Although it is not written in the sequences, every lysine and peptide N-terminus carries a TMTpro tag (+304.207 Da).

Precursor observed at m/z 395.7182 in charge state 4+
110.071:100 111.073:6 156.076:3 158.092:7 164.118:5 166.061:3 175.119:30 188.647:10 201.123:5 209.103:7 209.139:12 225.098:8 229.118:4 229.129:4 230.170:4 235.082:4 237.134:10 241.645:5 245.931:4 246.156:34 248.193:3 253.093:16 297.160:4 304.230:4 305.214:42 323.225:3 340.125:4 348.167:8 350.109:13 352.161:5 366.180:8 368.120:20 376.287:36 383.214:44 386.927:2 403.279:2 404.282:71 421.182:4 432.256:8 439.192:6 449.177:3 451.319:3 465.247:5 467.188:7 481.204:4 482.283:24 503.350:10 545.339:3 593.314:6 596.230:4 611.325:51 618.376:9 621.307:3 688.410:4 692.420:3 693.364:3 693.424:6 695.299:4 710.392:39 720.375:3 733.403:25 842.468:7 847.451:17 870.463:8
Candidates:
#1 VVDDHVEVHAR (confidence 99%)
Modifications: only the fixed ones | Molecular formula: C62[13C]7H111N19[15N]2O21 | Mass error: -0.1 ppm | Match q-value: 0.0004 | From protein: Heat shock protein beta-6 (Hspb6, Q5EBG6) | Residues: 92-102 | Taxon: Mus musculus | Precursor neutral mass: 1578.844 Da | Order not fixed by the main ion series: none
Peak annotations: 110.071 = imm. H; 111.073 = imm. H isotope; 158.092 = y1-NH3; 175.119 = y1; 201.123 = int. VE-CO; 209.103 = int. HA; 209.139 = int. HV-CO; 225.098 = int. DH-CO; 229.118 = int. VE; 229.129 = y2-NH3; 237.134 = int. HV; 241.645 = y4++; 246.156 = y2; 253.093 = int. DH; 297.160 = y5-H2O++; 305.214 = tag ion; 352.161 = int. DHV; 368.120 = int. DDH; 376.287 = a1; 383.214 = y3; 404.282 = b1; 465.247 = int. HVEV; 467.188 = int. VDDH; 481.204 = int. DHVE; 482.283 = y4; 503.350 = b2; 593.314 = y5-H2O; 611.325 = y5; 618.376 = b3; 693.364 = y6-NH3; 710.392 = y6; 733.403 = b4; 842.468 = a5; 847.451 = y7; 870.463 = b5

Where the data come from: The sample is from Mus musculus. Conditions of this sample: strain: C57BL/6J; genotype: wild type; mixed in run: ages 6, 15, 24 and 30 months. Protein digestion was performed with trypsin. The instrument used was Orbitrap Fusion Lumos.